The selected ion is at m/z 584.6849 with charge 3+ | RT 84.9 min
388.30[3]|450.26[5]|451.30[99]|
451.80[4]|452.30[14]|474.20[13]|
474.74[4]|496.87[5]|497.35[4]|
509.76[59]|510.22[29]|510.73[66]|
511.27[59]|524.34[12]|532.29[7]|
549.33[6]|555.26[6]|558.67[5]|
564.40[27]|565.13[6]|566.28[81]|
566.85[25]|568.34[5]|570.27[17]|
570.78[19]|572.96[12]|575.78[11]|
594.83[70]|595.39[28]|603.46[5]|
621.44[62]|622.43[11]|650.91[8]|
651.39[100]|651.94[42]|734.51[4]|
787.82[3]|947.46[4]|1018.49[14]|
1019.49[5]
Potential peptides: {"[TMTpro]-VLDDAEALGLK[TMTpro]": "99%"}
Mods: a TMTpro tag on the N-terminus and a TMTpro tag on K11 | Formula: C66[13C]14H136N14[15N]4O24 | Precursor error: +0.2 ppm | Matched intensity: 58% | Bonds covered: 5 of 10 | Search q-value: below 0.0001 | Protein: Xylose isomerase-like TIM barrel domain-containing protein (KY5_6940, A0A291QK58) | Location: 151-161 | Observed mass: 1751.033 Da
Fragment ions: 451.30 (y(1)) | 474.20 (b(6)^2) | 509.76 (b(7)^2) | 564.40 (y(2)) | 566.28 (b(8)^2) | 594.83 (b(9)^2) | 603.46 (y(3)-H2O) | 621.44 (y(3)) | 622.43 (y(3) iso1) | 651.39 (b(10)^2) | 734.51 (y(4)) | 947.46 (b(6)) | 1018.49 (b(7)) | 1019.49 (b(7) iso1)

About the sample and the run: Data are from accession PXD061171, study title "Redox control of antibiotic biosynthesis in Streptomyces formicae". The sample comes from Streptomyces formicae. Conditions of this sample: material: whole-cell biomass; medium: SFM agar; time: 5 days growth. Enzymatic digestion was performed using trypsin. The instrument in this experiment was Orbitrap Eclipse; ions were fragmented by CID. Low-resolution MS/MS; allow 0.5 m/z on fragment masses.